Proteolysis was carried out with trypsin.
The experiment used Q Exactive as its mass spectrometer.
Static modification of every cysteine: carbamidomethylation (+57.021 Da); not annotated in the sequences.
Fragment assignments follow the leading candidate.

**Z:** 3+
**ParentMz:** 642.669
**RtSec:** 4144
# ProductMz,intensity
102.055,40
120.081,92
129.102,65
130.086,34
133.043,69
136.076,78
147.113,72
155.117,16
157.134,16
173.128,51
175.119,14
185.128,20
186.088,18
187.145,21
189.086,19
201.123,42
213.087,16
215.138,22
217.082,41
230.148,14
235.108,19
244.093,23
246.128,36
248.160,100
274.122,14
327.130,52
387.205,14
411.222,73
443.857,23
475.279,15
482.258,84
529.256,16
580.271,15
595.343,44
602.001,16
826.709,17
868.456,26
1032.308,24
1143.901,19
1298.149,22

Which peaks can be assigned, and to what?
E immonium: 102.055
y1-H2O: 129.102
y1-NH3: 130.086
C(cam) immonium: 133.043
Y immonium: 136.076
y1: 147.113
a2: 157.134
IS-CO internal: 173.128
b2: 185.128
AN internal: 186.088
TI-CO internal: 187.145
SE-CO internal: 189.086
IS internal: 201.123
TI internal: 215.138
SE internal: 217.082
y2-H2O: 230.148
AY internal: 235.108
NE internal: 244.093
CI-CO internal: 246.128
y2: 248.160
CI internal: 274.122
CIL internal: 387.205
y3: 411.222
y4: 482.258
b5: 529.256
y5: 595.343
y7: 868.456

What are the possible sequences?
IANETISLSECILAYTK
ID confidence: firm
Lower-ranked matches: none

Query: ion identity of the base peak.
The peak at m/z 248.160 belongs to y2, i.e. the last 2 residues (TK), charge 1+.

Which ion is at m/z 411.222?
m/z: 411.222 | Ion: y3 | Description: the last 3 residues (YTK), charge 1+